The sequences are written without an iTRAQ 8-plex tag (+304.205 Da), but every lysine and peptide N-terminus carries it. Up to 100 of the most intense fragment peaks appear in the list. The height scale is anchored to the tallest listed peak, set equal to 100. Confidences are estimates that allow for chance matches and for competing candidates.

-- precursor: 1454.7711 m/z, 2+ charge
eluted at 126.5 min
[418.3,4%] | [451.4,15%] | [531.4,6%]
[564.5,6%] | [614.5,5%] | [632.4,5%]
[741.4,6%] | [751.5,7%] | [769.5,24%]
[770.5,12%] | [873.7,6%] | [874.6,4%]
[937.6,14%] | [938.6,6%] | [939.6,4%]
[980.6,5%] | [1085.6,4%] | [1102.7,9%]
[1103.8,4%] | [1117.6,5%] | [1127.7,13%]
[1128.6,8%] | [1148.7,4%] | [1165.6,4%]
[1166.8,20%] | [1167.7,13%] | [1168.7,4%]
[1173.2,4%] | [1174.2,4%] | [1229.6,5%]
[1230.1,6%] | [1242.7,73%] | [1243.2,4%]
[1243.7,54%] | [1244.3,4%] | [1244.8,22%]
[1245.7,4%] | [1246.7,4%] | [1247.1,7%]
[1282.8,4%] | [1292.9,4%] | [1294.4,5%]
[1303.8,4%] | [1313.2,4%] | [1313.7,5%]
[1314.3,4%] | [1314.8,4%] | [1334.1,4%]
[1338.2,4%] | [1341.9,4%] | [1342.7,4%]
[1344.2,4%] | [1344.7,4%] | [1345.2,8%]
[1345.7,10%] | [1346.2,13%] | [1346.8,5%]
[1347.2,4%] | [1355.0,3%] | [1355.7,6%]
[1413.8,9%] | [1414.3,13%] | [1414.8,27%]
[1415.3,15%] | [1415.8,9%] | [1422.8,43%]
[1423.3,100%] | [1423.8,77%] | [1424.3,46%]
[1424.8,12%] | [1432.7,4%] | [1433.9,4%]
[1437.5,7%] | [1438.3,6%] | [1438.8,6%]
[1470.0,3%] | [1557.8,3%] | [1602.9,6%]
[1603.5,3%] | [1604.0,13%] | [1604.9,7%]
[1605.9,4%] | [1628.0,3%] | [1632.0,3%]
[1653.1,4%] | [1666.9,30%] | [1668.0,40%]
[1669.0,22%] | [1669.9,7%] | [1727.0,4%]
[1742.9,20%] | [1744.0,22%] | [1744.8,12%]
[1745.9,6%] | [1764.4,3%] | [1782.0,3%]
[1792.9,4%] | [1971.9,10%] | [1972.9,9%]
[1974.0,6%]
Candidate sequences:
#1 IITHPNFN(deam)GNTLDNDIM(ox)LIK [0.98]
Modifications: deamidation on N8 and oxidation on M17
Elemental formula: C115[13C]14H210N32[15N]2O39S
Matched intensity: 31%
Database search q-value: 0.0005
Species: Sus scrofa
Residues whose order the peaks leave open: P5-N6, G9-N10, T11-L12, N14-D15, I16-L18
Fragment annotation:
mz,ion
1242.7,b_8+
1666.9,y_12+
769.5,b_4+
1744.0,b_13+ isotope
1742.9,b_13+
1166.8,y_7+
451.4,y_1+
937.6,y_5+
1127.7,b_7+
1167.7,y_7+ isotope
770.5,b_4+ isotope
1971.9,b_15+
1972.9,b_15+ isotope
1413.8,b_10+
1128.6,b_7+ isotope
751.5,b_4-H2O+
938.6,y_5+ isotope
531.4,b_2+
564.5,y_2+
741.4,a_4+
614.5,b_3-H2O+
632.4,b_3+
980.6,b_6+
418.3,b_1+
1282.8,b_9-NH3+
1148.7,y_7-H2O+
1782.0,y_13+
1628.0,b_12+

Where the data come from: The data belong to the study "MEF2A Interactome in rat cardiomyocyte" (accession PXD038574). Taxonomy: Rattus norvegicus. Sample conditions: strain: Sprague Dawley; material: primary neonatal cardiomyocytes; treatment: anti-Flag immunoprecipitation; medium: DMEM/F12 with 10% fetal bovine serum; mixed conditions: 3 Flag-MEF2A transfected and 3 non-transfected control IPs. Digestion: trypsin. MS/MS on Orbitrap Fusion, fragmentation by CID. Fragments were measured at unit resolution, so match them within 0.5 m/z.